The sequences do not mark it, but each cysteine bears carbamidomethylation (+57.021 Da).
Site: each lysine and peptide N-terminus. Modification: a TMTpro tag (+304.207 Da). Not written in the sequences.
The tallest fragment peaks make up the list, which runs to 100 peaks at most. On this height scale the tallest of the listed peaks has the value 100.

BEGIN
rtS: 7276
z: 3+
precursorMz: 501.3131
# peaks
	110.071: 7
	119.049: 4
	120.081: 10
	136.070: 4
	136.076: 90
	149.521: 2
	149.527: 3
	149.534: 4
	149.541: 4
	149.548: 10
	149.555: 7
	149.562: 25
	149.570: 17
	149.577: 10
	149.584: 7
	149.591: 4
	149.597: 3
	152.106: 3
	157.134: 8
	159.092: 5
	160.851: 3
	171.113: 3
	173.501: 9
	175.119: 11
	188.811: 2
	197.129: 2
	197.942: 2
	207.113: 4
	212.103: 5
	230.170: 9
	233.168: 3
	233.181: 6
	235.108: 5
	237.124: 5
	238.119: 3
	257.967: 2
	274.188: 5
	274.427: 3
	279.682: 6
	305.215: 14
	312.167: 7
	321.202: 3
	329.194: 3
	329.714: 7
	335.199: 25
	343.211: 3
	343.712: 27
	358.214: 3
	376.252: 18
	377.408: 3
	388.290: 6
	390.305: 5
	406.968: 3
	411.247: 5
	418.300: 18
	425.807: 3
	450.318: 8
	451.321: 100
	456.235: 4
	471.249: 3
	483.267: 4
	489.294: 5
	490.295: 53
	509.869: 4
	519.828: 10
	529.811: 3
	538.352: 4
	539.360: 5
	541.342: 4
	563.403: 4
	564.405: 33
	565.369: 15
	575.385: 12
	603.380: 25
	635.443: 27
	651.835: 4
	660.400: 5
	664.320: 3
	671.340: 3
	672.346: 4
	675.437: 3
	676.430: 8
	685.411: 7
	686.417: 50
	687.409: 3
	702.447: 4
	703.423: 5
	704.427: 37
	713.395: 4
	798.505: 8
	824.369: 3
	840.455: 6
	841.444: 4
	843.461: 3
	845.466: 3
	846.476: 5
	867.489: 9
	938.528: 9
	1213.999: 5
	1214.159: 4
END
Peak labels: 136.08 imm Y | 207.11 internal-YA-CO | 235.11 internal-YA | 305.22 cleaved tag | 376.25 b1 | 451.32 y1 | 490.30 b2 | 564.41 y2 | 575.39 a3 | 603.38 b3 | 635.44 y3 | 676.43 a4 | 686.42 b4-H2O | 704.43 b4 | 798.51 y4 | 867.49 b5 | 938.53 b6
Assignment: ANLTYAIK
Posterior probability: 99%
Close rivals: none
PTMs: only the fixed ones
Theoretical neutral mass: 1500.9161 Da
Precursor mass error: +0.9 ppm
Explained intensity: 51%
Bonds covered: 7 of 7
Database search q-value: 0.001
Protein's organism: Mus musculus
Neutral mass: 1500.917 Da

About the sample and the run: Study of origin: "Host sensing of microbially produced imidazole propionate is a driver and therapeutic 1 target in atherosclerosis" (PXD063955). The biological source of the sample is Mus musculus. The digesting enzyme was trypsin. Fragmentation: HCD; instrument: Orbitrap Fusion.